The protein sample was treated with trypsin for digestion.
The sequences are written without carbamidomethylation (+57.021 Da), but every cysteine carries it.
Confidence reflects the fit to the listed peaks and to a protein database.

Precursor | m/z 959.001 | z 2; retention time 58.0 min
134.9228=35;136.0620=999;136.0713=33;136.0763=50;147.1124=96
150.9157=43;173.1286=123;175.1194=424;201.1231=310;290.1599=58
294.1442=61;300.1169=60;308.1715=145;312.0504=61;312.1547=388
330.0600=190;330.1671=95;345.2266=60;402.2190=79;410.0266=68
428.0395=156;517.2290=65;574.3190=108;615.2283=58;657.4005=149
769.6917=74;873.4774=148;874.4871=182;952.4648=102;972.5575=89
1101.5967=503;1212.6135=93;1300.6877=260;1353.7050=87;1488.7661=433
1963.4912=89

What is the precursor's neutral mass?
Result 1915.987 Da; calc: (m/z − 1.00728) × 2.

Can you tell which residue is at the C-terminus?
Arginine, written R.

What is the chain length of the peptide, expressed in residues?
The peptide has 18 residues.

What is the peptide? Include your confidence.
EVTVSTAQEVSEAIQVAR [very strong]

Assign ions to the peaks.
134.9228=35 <?>;136.0620=999 <?>;136.0713=33 <?>;136.0763=50 <?>;147.1124=96 <?>
150.9157=43 <?>;173.1286=123 <?>;175.1194=424 <y1>;201.1231=310 <a2>;290.1599=58 <?>
294.1442=61 <?>;300.1169=60 <?>;308.1715=145 <?>;312.0504=61 <?>;312.1547=388 <b3-H2O>
330.0600=190 <?>;330.1671=95 <b3>;345.2266=60 <y3>;402.2190=79 <?>;410.0266=68 <?>
428.0395=156 <?>;517.2290=65 <?>;574.3190=108 <?>;615.2283=58 <?>;657.4005=149 <y6>
769.6917=74 <?>;873.4774=148 <y8>;874.4871=182 <?>;952.4648=102 <?>;972.5575=89 <y9>
1101.5967=503 <y10>;1212.6135=93 <y11-NH3>;1300.6877=260 <y12>;1353.7050=87 <?>;1488.7661=433 <y14>
1963.4912=89 <?>